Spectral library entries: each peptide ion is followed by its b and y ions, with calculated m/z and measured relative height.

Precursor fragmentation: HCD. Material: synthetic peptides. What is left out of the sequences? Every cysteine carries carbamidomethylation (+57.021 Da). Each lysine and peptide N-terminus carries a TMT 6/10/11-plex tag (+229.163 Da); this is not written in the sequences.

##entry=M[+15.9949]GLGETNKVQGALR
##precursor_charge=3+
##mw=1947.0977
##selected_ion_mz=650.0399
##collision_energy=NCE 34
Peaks
- (175.119,1000) = y1
- (377.206,125) = b1
- (500.827,125) = y7++
- (544.320,250) = y5
- (557.848,250) = y8++
- (608.372,625) = y9++
- (643.389,250) = y6
- (653.365,250) = b8++
- (701.404,375) = y11++
- (702.900,125) = b9++
- (757.946,125) = y12++
- (786.457,1000) = y13++
- (830.958,250) = b12++
- (887.500,125) = b13++

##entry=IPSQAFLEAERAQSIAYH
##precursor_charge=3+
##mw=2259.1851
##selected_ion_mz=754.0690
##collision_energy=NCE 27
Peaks
- (156.077,1000) = y1
- (319.140,312) = y2
- (343.254,375) = b1
- (390.177,125) = y3
- (726.435,62) = b5
- (835.957,62) = b13++
- (879.473,125) = b14++
- (936.015,188) = b15++
- (959.476,188) = y17++
- (971.533,625) = b16++
- (1053.065,625) = b17++

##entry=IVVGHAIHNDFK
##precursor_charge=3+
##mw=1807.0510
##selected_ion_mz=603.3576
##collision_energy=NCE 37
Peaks
- (343.254,160) = b1
- (368.239,1000) = b5++
- (376.276,370) = y1
- (403.758,600) = b6++
- (442.323,180) = b2
- (445.240,520) = y5++
- (460.300,60) = b7++
- (501.782,40) = y6++
- (523.344,520) = y2
- (528.829,100) = b8++
- (537.301,40) = y7++
- (541.391,190) = b3
- (585.851,30) = b9++
- (598.413,680) = b4
- (634.341,50) = y9++
- (638.371,380) = y3
- (643.364,80) = b10++
- (683.875,20) = y10++
- (735.471,330) = b5
- (752.414,720) = y4
- (806.509,460) = b6
- (889.473,350) = y5
- (919.593,220) = b7
- (1002.557,80) = y6
- (1073.594,40) = y7

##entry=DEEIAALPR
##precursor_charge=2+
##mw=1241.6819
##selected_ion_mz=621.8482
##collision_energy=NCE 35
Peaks
- (175.119,333) = y1
- (272.172,400) = y2
- (345.197,400) = b1
- (385.256,67) = y3
- (456.293,67) = y4
- (474.240,200) = b2
- (527.330,133) = y5
- (603.282,600) = b3
- (640.414,267) = y6
- (716.366,400) = b4
- (769.457,200) = y7
- (787.404,667) = b5
- (858.441,1000) = b6
- (898.499,400) = y8
- (971.525,333) = b7

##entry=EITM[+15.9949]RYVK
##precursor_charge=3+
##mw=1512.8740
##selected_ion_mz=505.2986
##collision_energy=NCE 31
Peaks
- (238.176,26) = y2++
- (359.213,308) = b1
- (376.276,1000) = y1
- (397.758,141) = y4++
- (438.744,295) = b5++
- (471.276,26) = y5++
- (472.297,359) = b2
- (475.344,680) = y2
- (520.276,38) = b6++
- (521.799,38) = y6++
- (569.810,64) = b7++
- (573.345,359) = b3
- (578.341,154) = y7++
- (638.407,756) = y3
- (720.380,77) = b4

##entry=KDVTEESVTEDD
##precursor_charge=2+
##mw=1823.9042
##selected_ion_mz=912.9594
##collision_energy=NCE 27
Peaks
- (134.045,30) = y1
- (249.072,90) = y2
- (378.114,40) = y3
- (479.162,140) = y4
- (578.230,30) = y5
- (580.832,290) = b6++
- (587.428,40) = b1
- (624.348,550) = b7++
- (665.262,20) = y6
- (673.882,770) = b8++
- (724.406,610) = b9++
- (788.927,640) = b10++
- (794.305,20) = y7
- (801.523,50) = b3
- (846.441,1000) = b11++
- (902.571,40) = b4
- (1031.614,40) = b5
- (1123.464,10) = y10
- (1160.656,70) = b6
- (1247.688,70) = b7
- (1346.757,90) = b8
- (1447.804,20) = b9

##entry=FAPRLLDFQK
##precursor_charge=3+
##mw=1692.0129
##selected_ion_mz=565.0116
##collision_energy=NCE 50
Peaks
- (351.218,320) = b4++
- (376.276,1000) = y1
- (377.239,730) = b1
- (448.276,960) = b2
- (504.334,170) = y2
- (521.816,130) = b7++
- (623.379,320) = y8++
- (651.403,150) = y3
- (766.430,110) = y4
- (814.514,120) = b5
- (1042.625,70) = b7

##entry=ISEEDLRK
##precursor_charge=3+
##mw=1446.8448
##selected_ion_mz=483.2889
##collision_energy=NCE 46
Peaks
- (266.692,70) = y2++
- (323.234,1000) = y3++
- (343.254,390) = b1
- (376.276,810) = y1
- (380.748,40) = y4++
- (430.286,310) = b2
- (445.269,20) = y5++
- (553.306,30) = y7++
- (559.329,360) = b3
- (645.461,50) = y3
- (688.371,190) = b4
- (803.398,460) = b5

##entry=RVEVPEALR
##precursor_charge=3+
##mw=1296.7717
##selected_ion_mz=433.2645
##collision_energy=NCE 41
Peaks
- (175.119,970) = y1
- (193.639,360) = b1++
- (243.174,50) = b2++
- (288.203,80) = y2
- (293.171,120) = y5++
- (307.695,1000) = b3++
- (357.229,300) = b4++
- (359.240,510) = y3
- (386.271,100) = b1
- (405.755,230) = b5++
- (470.277,770) = b6++
- (485.340,40) = b2
- (488.283,440) = y4
- (505.795,140) = b7++
- (585.336,870) = y5
- (614.382,260) = b3
- (684.404,120) = y6
- (713.451,100) = b4
- (813.446,70) = y7
- (912.515,90) = y8
- (939.546,140) = b6
- (1010.583,20) = b7